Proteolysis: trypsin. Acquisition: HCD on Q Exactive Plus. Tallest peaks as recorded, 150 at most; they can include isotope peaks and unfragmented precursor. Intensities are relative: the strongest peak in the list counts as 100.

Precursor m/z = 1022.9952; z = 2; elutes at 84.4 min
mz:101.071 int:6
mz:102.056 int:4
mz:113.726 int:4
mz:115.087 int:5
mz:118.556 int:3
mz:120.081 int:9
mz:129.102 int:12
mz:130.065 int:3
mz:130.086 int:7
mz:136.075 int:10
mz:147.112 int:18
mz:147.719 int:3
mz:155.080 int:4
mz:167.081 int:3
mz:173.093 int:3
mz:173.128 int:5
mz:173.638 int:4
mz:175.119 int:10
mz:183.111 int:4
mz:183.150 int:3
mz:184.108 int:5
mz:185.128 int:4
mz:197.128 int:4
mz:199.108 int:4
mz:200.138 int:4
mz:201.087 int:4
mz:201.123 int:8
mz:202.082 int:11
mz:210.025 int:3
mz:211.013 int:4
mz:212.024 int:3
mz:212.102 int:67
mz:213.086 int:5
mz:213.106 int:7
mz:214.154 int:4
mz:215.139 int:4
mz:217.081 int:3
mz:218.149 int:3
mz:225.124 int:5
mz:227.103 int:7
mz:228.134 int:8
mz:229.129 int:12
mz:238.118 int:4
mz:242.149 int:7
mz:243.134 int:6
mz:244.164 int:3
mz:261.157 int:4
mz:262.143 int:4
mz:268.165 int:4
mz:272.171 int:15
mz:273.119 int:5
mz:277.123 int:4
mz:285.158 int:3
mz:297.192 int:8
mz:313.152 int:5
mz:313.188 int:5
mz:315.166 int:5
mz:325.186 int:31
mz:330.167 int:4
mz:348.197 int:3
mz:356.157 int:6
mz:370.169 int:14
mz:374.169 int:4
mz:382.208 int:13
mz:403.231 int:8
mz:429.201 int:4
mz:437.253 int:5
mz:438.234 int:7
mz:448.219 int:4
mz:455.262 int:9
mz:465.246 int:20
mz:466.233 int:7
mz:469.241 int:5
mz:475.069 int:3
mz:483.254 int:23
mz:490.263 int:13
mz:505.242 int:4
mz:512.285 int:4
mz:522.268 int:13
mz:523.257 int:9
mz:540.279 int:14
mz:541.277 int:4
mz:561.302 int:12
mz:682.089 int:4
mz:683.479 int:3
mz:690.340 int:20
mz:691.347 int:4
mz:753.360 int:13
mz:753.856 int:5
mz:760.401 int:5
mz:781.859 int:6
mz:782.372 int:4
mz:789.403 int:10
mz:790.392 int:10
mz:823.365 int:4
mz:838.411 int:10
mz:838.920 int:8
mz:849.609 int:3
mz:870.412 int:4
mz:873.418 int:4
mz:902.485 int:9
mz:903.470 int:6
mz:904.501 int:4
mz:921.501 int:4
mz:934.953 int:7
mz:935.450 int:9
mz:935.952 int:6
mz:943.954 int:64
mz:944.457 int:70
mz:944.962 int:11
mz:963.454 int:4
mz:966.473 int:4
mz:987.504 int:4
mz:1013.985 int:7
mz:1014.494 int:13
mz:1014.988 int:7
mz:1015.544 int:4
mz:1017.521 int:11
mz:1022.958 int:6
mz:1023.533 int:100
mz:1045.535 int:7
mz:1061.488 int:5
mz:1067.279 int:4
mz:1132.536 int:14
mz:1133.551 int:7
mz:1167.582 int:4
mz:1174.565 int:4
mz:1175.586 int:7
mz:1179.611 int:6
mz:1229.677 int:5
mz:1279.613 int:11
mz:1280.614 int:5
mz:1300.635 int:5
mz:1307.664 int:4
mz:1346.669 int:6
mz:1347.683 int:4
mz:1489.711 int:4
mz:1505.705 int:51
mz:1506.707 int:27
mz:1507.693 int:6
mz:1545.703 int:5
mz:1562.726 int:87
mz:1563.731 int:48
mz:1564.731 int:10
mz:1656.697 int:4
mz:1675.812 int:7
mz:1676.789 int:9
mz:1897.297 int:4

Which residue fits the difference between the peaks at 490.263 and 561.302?
Observed difference: 71.039. Matching residue: alanine (A). Residue mass: 71.037.

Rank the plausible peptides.
- GTPNIGPEFDDIVEASNAAK (99%)

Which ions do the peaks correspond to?
102.056 immonium E
120.081 immonium F
129.102 y1-H2O
130.086 y1-NH3
147.112 y1
155.080 int. GP
173.093 int. EA-CO
184.108 int. PN-CO
199.108 int. TP
200.138 y2-H2O
201.087 int. EA
201.123 y2-NH3
202.082 int. SN
212.102 int. PN
213.106 int. PN isotope
218.149 y2
227.103 int. PE
228.134 a3
238.118 b3-H2O
268.165 int. IGP
273.119 int. ASN
313.152 int. TPN
325.186 int. PNI
356.157 int. PEF-H2O
370.169 b4
374.169 int. PEF
382.208 int. PNIG
403.231 y4
455.262 a5
465.246 b5-H2O
466.233 b5-NH3
483.254 b5
490.263 y5
512.285 a6
522.268 b6-H2O
523.257 b6-NH3
540.279 b6
561.302 y6
690.340 y7
691.347 y7 isotope
753.360 y14++
753.856 y14++ isotope
781.859 y15++
789.403 y8
838.411 y16++
838.920 y16++ isotope
902.485 y9
934.953 y18-H2O++
935.450 y18-NH3++
935.952 y18-NH3++ isotope
943.954 y18++
944.457 y18++ isotope
944.962 y18++ 2nd isotope
1013.985 p-H2O++
1014.494 p-NH3++
1014.988 p-NH3++ isotope
1017.521 y10
1132.536 y11
1279.613 y12
1280.614 y12 isotope
1505.705 y14
1506.707 y14 isotope
1545.703 y15-NH3
1562.726 y15
1563.731 y15 isotope
1564.731 y15 2nd isotope
1675.812 y16

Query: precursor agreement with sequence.
Error +0.5 ppm vs. calculated m/z 1022.9947.